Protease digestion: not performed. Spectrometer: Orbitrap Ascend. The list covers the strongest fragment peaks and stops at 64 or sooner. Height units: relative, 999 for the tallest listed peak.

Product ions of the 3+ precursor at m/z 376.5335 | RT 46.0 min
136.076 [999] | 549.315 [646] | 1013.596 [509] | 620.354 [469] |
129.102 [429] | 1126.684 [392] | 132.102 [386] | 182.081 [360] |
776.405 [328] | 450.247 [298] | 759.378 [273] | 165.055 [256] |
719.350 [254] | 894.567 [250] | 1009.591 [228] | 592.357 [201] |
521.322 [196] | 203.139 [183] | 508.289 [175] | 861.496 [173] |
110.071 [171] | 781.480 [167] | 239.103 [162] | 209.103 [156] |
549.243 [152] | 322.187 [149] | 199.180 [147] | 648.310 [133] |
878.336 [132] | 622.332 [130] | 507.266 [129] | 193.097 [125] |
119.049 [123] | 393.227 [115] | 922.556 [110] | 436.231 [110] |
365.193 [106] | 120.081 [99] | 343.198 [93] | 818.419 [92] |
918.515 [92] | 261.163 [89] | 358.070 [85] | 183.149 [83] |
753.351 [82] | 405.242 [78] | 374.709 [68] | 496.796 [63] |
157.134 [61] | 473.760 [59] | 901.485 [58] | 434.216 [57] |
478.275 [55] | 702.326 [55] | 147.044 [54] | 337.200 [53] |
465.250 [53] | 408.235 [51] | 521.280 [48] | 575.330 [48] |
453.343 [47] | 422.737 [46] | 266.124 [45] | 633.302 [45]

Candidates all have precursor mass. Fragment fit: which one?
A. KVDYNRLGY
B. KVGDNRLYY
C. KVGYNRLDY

Choice A (KVDYNRLGY). Matched b and y ion counts: 7 for A, 2 for B and 2 for C.

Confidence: firm
Fragment assignments: 182.081: y1, 239.103: y2, 508.289: y4, 622.332: y5, 343.198: b3, 776.405: b6, 473.760: b8²⁺, 759.378: b6-NH3, 465.250: b8-NH3²⁺, 434.216: internal YNR, 549.243: internal DYNR, 136.076: imm(Y)